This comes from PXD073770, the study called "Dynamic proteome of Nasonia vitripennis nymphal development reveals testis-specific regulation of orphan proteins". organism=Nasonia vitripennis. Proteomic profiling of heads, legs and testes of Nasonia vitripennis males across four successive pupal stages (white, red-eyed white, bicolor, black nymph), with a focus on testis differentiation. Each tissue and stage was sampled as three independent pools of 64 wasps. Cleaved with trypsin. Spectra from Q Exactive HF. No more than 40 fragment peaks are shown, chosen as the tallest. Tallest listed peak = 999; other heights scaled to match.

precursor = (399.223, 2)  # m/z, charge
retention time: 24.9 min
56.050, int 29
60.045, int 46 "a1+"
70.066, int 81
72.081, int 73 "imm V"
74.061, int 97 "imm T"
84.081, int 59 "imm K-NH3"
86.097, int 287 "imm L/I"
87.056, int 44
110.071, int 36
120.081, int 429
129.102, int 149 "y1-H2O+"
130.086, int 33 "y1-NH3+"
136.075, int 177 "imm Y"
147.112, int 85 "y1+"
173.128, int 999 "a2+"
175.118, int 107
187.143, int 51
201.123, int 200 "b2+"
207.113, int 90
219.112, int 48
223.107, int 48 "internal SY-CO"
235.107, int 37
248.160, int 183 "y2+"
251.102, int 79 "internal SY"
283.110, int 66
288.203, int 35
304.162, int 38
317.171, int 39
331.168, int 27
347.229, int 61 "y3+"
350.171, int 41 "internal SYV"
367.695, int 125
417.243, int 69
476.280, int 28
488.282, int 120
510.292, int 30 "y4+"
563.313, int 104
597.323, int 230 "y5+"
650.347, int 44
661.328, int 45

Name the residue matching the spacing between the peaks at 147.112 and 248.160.
A difference of 101.048 is observed; it matches threonine (T), residue mass 101.048.

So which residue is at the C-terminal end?
K, that is, lysine.

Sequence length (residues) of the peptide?
Peptide length = 7 residues.

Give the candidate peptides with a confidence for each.
SLSYVTK (very strong, 99%)